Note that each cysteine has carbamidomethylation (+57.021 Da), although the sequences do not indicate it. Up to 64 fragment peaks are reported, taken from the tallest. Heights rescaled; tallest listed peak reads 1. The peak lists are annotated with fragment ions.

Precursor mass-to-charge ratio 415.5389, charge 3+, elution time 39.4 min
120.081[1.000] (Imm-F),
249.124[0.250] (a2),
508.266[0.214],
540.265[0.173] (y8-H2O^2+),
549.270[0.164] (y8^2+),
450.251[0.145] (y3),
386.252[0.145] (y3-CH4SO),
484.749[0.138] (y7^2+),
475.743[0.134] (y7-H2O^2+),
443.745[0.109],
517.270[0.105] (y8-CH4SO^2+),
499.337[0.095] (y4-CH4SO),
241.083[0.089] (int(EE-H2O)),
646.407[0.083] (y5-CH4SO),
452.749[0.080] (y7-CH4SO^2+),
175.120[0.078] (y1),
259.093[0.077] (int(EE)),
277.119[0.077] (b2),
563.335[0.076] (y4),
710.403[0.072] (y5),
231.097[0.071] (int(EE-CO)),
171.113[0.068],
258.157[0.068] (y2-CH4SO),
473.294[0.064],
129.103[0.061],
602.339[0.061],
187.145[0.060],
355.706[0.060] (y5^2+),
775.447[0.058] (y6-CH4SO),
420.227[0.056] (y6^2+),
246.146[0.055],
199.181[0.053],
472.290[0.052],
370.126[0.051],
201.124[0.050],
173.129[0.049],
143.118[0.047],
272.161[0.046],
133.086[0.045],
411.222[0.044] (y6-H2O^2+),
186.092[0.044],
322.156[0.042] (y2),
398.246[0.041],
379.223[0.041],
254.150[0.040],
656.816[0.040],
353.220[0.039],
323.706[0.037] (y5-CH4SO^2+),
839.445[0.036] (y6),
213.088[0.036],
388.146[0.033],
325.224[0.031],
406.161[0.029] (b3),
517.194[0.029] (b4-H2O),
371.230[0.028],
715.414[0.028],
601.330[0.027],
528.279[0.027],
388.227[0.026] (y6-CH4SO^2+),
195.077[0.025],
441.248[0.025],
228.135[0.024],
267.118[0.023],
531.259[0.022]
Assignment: FEEEFIKM(+15.99)R - very strong, 99%
Molecular formula: C56H85N13O17S; Mass error: +3.3 ppm; Explained intensity: 68%; Bonds covered: 8 of 8; Precursor neutral mass: 1243.595 Da

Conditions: Sample source (organism): Homo sapiens. Digestion of the proteins employed trypsin. Fragmentation was carried out by HCD.